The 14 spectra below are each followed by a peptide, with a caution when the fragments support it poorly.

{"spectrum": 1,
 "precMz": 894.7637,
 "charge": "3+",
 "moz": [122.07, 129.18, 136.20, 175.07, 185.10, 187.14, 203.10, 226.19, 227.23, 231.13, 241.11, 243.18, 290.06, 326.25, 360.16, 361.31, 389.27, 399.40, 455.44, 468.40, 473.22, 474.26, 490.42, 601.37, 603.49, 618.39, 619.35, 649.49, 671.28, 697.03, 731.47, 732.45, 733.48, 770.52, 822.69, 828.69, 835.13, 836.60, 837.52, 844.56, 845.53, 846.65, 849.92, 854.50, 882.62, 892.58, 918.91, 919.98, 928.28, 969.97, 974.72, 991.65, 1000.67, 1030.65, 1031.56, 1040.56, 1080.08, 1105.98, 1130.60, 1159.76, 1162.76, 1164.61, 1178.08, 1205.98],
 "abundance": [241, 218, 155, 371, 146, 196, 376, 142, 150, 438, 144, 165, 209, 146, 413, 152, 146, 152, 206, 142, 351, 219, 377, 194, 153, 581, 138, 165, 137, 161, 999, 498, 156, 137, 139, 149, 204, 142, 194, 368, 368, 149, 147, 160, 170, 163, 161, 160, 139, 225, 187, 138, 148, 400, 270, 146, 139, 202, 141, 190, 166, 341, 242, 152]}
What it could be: {"TEELIES[Phospho]PKLESSEGEIIQTVDR": "about even", "TEELIESPKLES[Phospho]SEGEIIQTVDR": "less likely", "TEELIESPKLESS[Phospho]EGEIIQTVDR": "less likely"}
The site of the modification is ambiguous.
Species: Homo sapiens
Observed mass: 2681.269 Da
Ion assignments under the best match:
731.47: y6
618.39: y5
732.45: y6 M+1
231.13: b2
360.16: b3
1030.65: y9
490.42: y4
203.10: a2
175.07: y1
844.56: y7
473.22: b4
1031.56: y9 M+1
290.06: y2
601.37: y5-NH3 or y16^3+
1159.76: y10
389.27: y3
619.35: y5 M+1

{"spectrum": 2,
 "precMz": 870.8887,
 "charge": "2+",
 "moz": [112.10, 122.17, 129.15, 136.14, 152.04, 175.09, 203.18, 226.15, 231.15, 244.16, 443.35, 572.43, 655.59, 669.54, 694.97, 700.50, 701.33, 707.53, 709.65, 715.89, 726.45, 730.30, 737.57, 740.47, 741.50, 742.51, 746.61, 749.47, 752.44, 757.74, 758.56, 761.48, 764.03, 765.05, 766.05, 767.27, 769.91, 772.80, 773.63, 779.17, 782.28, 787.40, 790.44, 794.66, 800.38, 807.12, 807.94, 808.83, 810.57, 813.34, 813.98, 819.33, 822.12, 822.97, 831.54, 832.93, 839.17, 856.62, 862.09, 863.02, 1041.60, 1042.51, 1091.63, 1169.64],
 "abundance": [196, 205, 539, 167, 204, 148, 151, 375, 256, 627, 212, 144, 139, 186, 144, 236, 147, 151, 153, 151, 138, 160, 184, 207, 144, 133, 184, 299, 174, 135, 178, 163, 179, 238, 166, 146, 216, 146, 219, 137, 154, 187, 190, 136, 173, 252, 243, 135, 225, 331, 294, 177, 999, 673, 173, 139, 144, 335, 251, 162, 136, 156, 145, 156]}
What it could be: not identified
Observed mass: 1739.763 Da

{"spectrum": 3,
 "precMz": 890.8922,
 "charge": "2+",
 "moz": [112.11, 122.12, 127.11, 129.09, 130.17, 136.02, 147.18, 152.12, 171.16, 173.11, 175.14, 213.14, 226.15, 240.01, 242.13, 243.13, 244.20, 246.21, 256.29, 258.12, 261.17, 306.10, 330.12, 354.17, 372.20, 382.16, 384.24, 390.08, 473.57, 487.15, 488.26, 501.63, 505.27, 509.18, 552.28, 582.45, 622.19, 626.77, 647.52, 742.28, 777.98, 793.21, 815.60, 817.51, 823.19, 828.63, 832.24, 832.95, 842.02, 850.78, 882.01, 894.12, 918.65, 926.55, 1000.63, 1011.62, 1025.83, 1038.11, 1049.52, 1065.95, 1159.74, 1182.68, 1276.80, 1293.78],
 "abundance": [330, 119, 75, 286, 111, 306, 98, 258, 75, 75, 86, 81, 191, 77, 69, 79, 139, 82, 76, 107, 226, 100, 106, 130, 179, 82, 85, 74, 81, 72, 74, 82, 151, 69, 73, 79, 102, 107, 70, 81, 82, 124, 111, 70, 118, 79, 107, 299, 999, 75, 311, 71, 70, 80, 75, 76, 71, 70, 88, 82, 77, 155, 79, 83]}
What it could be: {"ENQEPLRS[Phospho]LEDENK": "almost certain"}
Chemical formula: C69H114N21O32P
Error: +1.2 ppm
Matched intensity: 42%
Species: Homo sapiens
Observed mass: 1779.770 Da
Order not shown by the fragments: E1-N2, E4-E10
Ion assignments:
842.02: precursor-H3PO4^2+
882.01: precursor-H2O^2+
129.09: y1-H2O
261.17: y2
226.15: b2-H2O
372.20: b3
1182.68: y10-H3PO4
505.27: y4
244.20: b2
354.17: b3-H2O
147.18: y1
1049.52: b9-H3PO4
1293.78: b11-H3PO4
1276.80: b10
243.13: y2-H2O
390.08: y3
488.26: y4-NH3
647.52: b11-H3PO4^2+
817.51: y13-H2O^2+

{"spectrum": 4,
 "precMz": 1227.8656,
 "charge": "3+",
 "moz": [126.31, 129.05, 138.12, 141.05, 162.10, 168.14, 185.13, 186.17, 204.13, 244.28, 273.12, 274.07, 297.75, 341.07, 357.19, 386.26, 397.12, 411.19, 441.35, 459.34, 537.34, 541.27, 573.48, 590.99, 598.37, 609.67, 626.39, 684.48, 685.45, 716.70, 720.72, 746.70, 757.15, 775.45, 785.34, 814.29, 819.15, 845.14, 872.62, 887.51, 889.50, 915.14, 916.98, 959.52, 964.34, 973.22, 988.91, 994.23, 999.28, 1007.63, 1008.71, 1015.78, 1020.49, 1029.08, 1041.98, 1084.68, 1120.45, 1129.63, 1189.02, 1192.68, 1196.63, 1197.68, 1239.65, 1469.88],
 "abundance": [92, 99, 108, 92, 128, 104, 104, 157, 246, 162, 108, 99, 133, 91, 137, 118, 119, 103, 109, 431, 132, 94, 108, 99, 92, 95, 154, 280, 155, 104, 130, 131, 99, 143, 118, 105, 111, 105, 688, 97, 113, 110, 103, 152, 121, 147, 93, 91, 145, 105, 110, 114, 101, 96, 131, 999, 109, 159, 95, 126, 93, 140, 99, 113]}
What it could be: no confident match
Observed mass: 3680.575 Da

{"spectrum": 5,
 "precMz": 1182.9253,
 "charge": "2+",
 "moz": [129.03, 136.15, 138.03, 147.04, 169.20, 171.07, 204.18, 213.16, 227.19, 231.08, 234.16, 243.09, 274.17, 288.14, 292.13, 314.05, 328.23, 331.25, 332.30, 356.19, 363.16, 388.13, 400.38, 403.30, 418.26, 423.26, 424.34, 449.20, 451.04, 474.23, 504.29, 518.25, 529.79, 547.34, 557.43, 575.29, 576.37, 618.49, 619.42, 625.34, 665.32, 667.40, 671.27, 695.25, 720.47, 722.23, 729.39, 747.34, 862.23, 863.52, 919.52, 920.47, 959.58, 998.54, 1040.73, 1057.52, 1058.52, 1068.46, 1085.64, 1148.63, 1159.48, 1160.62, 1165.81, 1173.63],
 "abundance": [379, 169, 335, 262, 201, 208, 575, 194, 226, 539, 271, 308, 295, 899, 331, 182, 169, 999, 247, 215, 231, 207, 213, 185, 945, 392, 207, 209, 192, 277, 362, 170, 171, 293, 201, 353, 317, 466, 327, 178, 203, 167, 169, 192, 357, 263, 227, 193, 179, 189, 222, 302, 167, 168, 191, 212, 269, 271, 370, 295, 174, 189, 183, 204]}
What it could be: {"TEGYAAFQEDS[Phospho]S[Phospho]GDEAESPSK": "almost certain"}
Chemical formula: C91H135N23O47P2
Error: +0.2 ppm
Matched intensity: 37%
Species: Homo sapiens
Observed mass: 2363.836 Da
Order not shown by the fragments: T1-E2, Y4-S12, G13-D14, E15-A16
Ion assignments:
331.25: y3
418.26: y4
288.14: b3
231.08: b2
618.49: y6 or y11-H2O^2+
423.26: a4
504.29: b5-H2O
575.29: b6-H2O
547.34: y5
234.16: y2
147.04: y1
729.39: y7-H2O
919.52: y9
213.16: b2-H2O
747.34: y7
136.15: imm. Y

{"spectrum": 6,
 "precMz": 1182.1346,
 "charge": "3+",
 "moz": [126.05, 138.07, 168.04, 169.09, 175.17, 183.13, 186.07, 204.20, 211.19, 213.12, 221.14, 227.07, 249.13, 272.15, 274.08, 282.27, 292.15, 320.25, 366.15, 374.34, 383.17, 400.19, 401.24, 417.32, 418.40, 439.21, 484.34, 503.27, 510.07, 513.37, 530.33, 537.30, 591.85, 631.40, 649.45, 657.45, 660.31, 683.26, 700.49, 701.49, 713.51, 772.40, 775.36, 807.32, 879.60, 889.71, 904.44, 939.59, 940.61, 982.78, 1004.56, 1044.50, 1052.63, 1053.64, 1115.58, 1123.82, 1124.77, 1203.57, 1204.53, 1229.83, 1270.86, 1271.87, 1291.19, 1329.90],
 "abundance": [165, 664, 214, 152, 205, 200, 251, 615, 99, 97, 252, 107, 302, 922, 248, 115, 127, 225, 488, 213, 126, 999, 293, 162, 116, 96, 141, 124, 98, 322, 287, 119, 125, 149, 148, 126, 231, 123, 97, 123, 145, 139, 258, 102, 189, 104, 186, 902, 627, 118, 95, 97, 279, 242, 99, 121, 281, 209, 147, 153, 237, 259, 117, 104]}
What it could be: none found
Observed mass: 3543.382 Da

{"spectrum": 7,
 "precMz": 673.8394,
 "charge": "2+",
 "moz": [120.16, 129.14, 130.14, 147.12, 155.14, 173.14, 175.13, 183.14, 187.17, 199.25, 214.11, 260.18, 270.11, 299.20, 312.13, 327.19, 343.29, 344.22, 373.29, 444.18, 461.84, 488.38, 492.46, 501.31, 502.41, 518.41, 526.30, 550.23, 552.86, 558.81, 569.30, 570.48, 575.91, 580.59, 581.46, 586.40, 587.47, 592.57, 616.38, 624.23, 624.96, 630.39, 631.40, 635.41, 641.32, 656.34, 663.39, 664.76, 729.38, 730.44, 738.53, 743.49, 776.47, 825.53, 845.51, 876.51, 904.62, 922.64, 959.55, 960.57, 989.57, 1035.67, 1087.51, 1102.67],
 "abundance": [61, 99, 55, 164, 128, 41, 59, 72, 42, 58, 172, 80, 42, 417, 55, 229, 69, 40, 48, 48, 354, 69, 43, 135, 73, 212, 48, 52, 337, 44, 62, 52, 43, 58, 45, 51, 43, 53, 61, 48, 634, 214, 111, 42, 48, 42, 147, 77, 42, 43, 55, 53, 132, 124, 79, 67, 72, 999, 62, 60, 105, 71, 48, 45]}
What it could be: {"SGS[Phospho]LPSLHDIIK": "almost certain"}
Chemical formula: C56H96N15O21P
Error: -0.0 ppm
Matched intensity: 59%
Species: Homo sapiens
Observed mass: 1345.664 Da
Order not shown by the fragments: G2-S3, L7-H8
Ion assignments:
922.64: y8
624.96: precursor-H3PO4^2+
461.84: y8^2+
552.86: y10-H3PO4^2+
327.19: b4-H3PO4
630.39: y11^2+
518.41: y9^2+
214.11: b3-H3PO4
147.12: y1
825.53: y7
989.57: b10-H3PO4
129.14: y1-H2O
260.18: y2
904.62: y8-H2O
1035.67: y9
488.38: y4
876.51: b9-H3PO4
738.53: y6
312.13: b3
373.29: y3
624.23: b7-H3PO4
1087.51: b10
1102.67: b11-H3PO4

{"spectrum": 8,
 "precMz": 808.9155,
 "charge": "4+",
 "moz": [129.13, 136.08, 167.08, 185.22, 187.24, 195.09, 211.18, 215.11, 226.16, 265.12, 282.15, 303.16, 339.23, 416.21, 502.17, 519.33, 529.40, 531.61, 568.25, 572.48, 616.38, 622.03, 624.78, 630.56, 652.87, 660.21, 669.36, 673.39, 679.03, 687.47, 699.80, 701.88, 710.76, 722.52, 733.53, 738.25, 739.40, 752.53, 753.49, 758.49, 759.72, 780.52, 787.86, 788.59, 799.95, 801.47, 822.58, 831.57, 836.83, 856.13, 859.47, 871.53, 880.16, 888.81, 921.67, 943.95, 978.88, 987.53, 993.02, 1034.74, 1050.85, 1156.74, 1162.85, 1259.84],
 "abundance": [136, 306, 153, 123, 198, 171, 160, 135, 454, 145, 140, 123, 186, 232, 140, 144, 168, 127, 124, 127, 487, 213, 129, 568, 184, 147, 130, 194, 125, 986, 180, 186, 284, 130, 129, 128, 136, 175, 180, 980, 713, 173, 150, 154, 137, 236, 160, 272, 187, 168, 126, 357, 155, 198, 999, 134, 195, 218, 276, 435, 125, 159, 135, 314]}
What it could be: {"TLPS[Phospho]PPPEEAHLPLAGQASPQLYAASLLQR": "more likely than not", "TLPSPPPEEAHLPLAGQAS[Phospho]PQLYAASLLQR": "less likely"}
The site of the modification is ambiguous.
Species: Homo sapiens
Observed mass: 3231.633 Da
Ion assignments under the best match:
921.67: y8
687.47: y6
758.49: y7
630.56: y11^2+
616.38: y5
1034.74: y9
1259.84: y11
136.08: imm. Y
801.47: b8-H3PO4
416.21: y3
187.24: a2
673.39: b6
780.52: b14^2+
529.40: y4
1156.74: b22^2+
215.11: b2
1162.85: y10
943.95: b18^2+
859.47: b17-H3PO4^2+
303.16: y2

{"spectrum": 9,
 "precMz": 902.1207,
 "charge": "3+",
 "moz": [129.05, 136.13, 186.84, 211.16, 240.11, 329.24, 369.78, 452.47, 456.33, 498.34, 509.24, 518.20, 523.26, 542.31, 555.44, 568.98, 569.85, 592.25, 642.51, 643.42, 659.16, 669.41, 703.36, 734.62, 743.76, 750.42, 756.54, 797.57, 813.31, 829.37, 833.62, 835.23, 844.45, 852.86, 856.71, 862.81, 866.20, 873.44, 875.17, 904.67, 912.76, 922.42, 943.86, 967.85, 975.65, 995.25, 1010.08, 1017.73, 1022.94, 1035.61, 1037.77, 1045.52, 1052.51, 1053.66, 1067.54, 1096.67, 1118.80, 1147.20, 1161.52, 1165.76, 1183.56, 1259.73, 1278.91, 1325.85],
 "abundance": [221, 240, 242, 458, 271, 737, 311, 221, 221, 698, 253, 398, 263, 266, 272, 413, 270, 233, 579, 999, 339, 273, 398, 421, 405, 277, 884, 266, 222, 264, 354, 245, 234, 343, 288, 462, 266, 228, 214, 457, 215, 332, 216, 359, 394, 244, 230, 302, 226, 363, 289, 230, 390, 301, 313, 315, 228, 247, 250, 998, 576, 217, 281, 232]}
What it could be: not identified
Observed mass: 2703.340 Da

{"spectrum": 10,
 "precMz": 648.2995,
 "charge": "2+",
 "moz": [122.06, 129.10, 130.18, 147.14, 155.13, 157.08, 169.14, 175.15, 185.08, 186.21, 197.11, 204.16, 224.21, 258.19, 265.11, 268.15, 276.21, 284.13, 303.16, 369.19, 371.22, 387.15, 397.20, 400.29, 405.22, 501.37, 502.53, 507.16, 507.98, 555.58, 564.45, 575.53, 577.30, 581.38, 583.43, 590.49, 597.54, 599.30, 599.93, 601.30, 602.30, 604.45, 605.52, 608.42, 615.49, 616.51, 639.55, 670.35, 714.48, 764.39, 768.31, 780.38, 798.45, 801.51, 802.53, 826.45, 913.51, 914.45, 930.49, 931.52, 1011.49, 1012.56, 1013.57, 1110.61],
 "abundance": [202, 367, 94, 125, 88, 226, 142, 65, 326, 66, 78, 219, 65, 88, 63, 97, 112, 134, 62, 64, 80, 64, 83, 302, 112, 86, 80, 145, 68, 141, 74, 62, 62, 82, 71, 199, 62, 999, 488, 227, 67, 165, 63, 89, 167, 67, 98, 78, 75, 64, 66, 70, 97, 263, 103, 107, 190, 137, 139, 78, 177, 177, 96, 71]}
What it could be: {"SPT[Phospho]ESVNTPVGK": "highly likely", "S[Phospho]PTESVNTPVGK": "less likely"}
The site of the modification is ambiguous.
Chemical formula: C51H87N14O23P
Error: +3.0 ppm
Matched intensity: 50%
Species: Homo sapiens
Observed mass: 1294.584 Da
Order not shown by the fragments: S1-P2
Ion assignments under the best match:
599.30: precursor-H3PO4^2+
129.10: y1-H2O
185.08: b2
400.29: y4
801.51: y8
157.08: a2
204.16: y2
913.51: y9-NH3
615.49: y6
930.49: y9
914.45: y9-NH3 M+1
147.14: y1
802.53: y8 M+1
639.55: precursor-H2O^2+
798.45: b8-H3PO4
268.15: b3-H3PO4
501.37: y5
397.20: b4-H3PO4
931.52: y9 M+1
714.48: y7
583.43: b6-H3PO4
1110.61: y11-H3PO4
616.51: y6 M+1
303.16: y3

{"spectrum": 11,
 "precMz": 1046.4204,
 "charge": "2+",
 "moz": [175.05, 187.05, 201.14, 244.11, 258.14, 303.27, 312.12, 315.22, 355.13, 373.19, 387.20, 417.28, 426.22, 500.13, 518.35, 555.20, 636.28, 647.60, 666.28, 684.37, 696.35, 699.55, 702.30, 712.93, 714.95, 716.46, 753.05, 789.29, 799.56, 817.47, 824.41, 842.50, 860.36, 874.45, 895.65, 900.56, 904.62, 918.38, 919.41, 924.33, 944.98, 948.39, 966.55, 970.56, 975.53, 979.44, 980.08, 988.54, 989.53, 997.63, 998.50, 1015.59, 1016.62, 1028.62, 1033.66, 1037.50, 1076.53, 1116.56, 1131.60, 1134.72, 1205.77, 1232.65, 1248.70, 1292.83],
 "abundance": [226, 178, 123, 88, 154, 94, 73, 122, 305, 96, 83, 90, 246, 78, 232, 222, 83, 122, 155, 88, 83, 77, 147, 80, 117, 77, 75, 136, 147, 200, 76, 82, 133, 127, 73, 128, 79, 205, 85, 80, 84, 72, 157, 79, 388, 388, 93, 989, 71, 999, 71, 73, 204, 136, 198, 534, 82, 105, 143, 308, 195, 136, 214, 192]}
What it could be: {"EGGEAEESATDTTS[Phospho]ETNKR": "highly likely", "EGGEAEESATDTT[Phospho]SETNKR": "less likely"}
The site of the modification is ambiguous.
Chemical formula: C77H127N24O42P
Error: -0.7 ppm
Matched intensity: 56%
Species: Homo sapiens
Observed mass: 2090.826 Da
Order not shown by the fragments: E1-G2, A5-E7, T12-S14
Ion assignments under the best match:
997.63: precursor-H3PO4^2+
1037.50: precursor-H2O^2+
1134.72: y10-H3PO4
355.13: b4-H2O
426.22: b5-H2O
518.35: y4
175.05: y1
555.20: b6-H2O
918.38: y8-H3PO4
1016.62: y8
817.47: y7-H3PO4
1033.66: y9-H3PO4
1205.77: y11-H3PO4
1292.83: y12-H3PO4
187.05: b2
702.30: b7
1131.60: y9
1232.65: y10
789.29: b8
860.36: b9
647.60: y5
373.19: b4
303.27: y2
417.28: y3
684.37: b7-H2O
244.11: b3
919.41: y8-H3PO4 M+1
842.50: b9-H2O
1076.53: b11
904.62: y17-H3PO4^2+
716.46: y6-H3PO4

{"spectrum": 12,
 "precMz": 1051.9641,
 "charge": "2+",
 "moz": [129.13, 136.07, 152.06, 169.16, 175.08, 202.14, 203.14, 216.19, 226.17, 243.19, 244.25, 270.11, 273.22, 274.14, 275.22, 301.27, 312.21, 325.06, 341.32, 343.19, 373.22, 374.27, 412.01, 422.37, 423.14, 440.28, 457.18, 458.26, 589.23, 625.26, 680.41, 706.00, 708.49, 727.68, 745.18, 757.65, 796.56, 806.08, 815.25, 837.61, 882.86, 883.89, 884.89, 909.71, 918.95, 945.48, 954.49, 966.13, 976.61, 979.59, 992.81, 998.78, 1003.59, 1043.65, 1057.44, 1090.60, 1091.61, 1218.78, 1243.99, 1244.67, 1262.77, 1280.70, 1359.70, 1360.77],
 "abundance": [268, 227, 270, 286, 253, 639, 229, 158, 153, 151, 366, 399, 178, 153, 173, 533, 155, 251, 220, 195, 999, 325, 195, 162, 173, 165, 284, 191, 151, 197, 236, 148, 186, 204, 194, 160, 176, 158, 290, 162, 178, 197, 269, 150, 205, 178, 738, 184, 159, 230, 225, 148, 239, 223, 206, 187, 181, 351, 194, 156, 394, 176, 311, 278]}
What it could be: no reliable match
Observed mass: 2101.914 Da

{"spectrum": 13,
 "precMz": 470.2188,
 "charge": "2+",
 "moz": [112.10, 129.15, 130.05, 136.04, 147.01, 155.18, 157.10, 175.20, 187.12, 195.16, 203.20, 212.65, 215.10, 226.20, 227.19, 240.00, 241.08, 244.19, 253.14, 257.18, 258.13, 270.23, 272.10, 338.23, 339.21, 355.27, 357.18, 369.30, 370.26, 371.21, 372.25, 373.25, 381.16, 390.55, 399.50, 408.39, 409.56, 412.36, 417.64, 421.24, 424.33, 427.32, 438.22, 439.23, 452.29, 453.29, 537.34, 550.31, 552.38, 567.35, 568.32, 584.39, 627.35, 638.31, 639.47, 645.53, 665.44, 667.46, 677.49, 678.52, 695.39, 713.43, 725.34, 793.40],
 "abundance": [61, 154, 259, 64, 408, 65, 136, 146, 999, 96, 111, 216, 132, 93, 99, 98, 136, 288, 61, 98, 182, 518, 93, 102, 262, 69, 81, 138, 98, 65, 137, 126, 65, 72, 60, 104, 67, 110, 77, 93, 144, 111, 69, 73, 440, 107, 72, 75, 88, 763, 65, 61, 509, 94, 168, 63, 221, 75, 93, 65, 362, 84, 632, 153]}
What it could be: {"KDKES[Phospho]PR": "highly likely"}
Chemical formula: C35H63N12O16P
Error: +0.8 ppm
Matched intensity: 14%
Observed mass: 938.423 Da
Order not shown by the fragments: K1-D2
Ion assignments:
244.19: b2
793.40: y6-H2O
175.20: y1
372.25: b3
157.10: y1-H2O
227.19: b2-NH3
272.10: y2
226.20: b2-H2O
713.43: y6-H3PO4
667.46: b6-H3PO4
550.31: y4-H2O
439.23: y3
355.27: b3-NH3

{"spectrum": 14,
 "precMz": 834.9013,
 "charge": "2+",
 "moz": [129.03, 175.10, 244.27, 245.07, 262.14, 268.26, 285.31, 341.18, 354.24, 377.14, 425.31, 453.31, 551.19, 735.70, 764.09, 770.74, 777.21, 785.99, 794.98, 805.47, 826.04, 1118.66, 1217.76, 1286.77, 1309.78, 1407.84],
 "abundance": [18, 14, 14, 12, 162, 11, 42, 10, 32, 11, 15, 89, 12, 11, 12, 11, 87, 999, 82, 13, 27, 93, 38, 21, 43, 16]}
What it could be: {"RKS[Phospho]VPSETVVEDSR": "almost certain"}
Chemical formula: C65H114N21O28P
Error: +0.0 ppm
Matched intensity: 83%
Species: Homo sapiens
Observed mass: 1667.788 Da
Order not shown by the fragments: R1-K2, P5-D12
Ion assignments:
785.99: precursor-H3PO4^2+
262.14: y2
1118.66: y10
453.31: b4-H3PO4
1309.78: b12-H3PO4
285.31: b2
1217.76: y11
354.24: b3-H3PO4
826.04: precursor-H2O^2+
1286.77: y12-H3PO4
175.10: y1
268.26: b2-NH3

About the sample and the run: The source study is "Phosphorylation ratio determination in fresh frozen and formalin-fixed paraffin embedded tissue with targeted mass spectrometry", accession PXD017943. The sample is from Homo sapiens. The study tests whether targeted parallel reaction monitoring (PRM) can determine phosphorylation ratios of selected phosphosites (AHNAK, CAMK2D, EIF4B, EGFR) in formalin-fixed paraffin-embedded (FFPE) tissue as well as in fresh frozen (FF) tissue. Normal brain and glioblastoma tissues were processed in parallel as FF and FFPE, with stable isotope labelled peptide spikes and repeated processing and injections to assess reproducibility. The mass spectrometer used for acquisition was Orbitrap Fusion Lumos. Fragment tolerance: 0.5 m/z.